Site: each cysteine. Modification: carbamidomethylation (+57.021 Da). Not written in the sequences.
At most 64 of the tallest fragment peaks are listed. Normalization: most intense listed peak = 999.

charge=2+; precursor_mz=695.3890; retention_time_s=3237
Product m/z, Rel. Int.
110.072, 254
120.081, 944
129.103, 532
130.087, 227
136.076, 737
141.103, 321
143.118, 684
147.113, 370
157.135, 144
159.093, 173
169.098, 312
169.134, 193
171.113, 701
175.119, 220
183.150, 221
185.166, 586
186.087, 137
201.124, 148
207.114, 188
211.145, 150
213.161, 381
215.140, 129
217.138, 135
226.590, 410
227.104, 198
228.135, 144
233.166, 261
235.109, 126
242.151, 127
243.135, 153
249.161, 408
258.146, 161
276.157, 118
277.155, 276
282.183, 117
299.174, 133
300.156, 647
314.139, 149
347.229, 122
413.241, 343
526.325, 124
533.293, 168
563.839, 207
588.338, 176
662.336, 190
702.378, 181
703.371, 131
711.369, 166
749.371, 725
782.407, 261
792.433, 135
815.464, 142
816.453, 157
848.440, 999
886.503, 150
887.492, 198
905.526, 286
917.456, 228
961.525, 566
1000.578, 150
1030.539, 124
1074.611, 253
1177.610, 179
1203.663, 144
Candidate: IVFLDDDVVVQK
Confidence in the match: 99%
Monoisotopic mass: 1388.7551 Da | Precursor error: +6.0 ppm | Explained intensity: 23% | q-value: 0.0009 | Precursor neutral mass: 1388.763 Da | Order taken from the database: I1-V2, L4-D5, D7-V8, V9-Q11
Peak assignments: [(147.113, "y1"), (1030.539, "y9"), (1177.610, "y10"), (213.161, "b2"), (588.338, "b5"), (703.371, "b6"), (917.456, "b8"), (129.103, "y1-H2O"), (130.087, "y1-NH3"), (258.146, "y2-NH3"), (185.166, "a2"), (120.081, "F immonium")]
Likely also present: GVVLTHANLIANVAGSSFSVK (3+, m/z 695.39): y7 711.369, y8 782.407, b8 792.433, b9 905.526

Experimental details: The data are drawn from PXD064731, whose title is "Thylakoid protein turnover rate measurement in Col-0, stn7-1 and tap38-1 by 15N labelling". This one is from Arabidopsis thaliana. The sample: strain: Col-0; genotype: wild type; treatment: 15N metabolic labelling. Digestion: trypsin. These are HCD spectra acquired on Orbitrap Exploris 240.